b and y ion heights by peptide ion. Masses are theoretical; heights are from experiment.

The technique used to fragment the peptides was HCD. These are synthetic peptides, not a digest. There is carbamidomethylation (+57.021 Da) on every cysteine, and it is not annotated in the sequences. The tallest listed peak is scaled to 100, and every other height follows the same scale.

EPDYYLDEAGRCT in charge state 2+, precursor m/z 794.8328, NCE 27
120.066	1	y1
227.103	3	b2
280.096	12	y2
342.130	5	b3
436.197	7	y3
493.219	47	y4
505.193	7	b4
542.740	2	y9(2+)
564.256	45	y5
624.272	2	y10(2+)
668.256	6	b5
693.298	44	y6
730.312	8	y12(2+)
781.340	2	b6
808.325	98	y7
921.409	100	y8
1084.473	55	y9
1247.536	8	y10
1362.563	8	y11

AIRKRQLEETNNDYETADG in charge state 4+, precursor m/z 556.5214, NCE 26
191.066	55	y2
262.103	5	y3
363.151	2	y4
409.239	5	b10(3+)
447.253	5	b11(3+)
485.267	5	b12(3+)
498.309	2	b8(2+)
523.609	43	b13(3+)
562.830	10	b9(2+)
577.964	7	b14(3+)
613.354	10	b10(2+)
620.978	10	b15(3+)
654.661	19	b16(3+)
670.376	36	b11(2+)
727.397	14	b12(2+)
784.911	100	b13(2+)
866.442	40	b14(2+)
930.964	43	b15(2+)
981.487	2	b16(2+)

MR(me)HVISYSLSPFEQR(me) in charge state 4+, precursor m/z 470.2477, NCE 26
189.135	10	y1
317.193	17	y2
326.192	3	b5(2+)
345.682	100	y5(2+)
369.708	9	b6(2+)
389.198	9	y6(2+)
396.878	7	b10(3+)
439.223	4	b3
446.236	44	y3
451.239	18	b7(2+)
494.755	56	b8(2+)
538.292	11	b4
551.297	10	b9(2+)
593.304	55	y4
594.813	24	b10(2+)
651.376	15	b5
690.357	73	y5
738.408	10	b6
777.389	4	y6
901.471	3	b7
988.503	9	b8

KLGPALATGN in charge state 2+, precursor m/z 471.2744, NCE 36
133.061	100	y1
190.082	42	y2
242.186	4	b2
291.130	17	y3
299.208	5	b3
362.167	4	y4
396.261	2	b4
467.298	17	b5
580.382	36	b6
651.419	22	b7
752.466	6	b8
809.488	6	b9

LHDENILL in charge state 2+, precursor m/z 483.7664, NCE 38
132.102	32	y1
245.186	11	y2
251.150	46	b2
366.177	18	b3
495.220	19	b4
609.263	100	b5
722.347	36	b6